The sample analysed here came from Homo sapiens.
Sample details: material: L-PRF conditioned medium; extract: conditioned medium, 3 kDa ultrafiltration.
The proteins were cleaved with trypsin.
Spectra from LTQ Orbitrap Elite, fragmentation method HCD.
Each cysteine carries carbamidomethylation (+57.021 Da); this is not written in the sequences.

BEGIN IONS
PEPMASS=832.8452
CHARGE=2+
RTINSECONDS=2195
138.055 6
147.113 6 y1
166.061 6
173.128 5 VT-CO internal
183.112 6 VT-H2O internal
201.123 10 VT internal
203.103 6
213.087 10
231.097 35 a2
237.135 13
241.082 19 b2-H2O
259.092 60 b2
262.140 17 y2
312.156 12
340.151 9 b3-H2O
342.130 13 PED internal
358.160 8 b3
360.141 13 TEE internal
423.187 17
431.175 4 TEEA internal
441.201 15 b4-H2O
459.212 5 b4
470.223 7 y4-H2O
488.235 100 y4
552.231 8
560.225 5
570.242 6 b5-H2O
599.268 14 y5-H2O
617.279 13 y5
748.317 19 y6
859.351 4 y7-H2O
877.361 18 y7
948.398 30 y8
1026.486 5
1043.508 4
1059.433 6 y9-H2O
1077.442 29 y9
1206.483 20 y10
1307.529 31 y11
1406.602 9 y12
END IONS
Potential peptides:
#1 EEVTEEAEMEPEDK	99%
Theoretical neutral mass: 1663.6771 Da | Mass error: -0.7 ppm | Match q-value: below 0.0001 | Source protein: Tubulin beta-1 chain (TUBB1, Q9H4B7) | Measured neutral mass: 1663.676 Da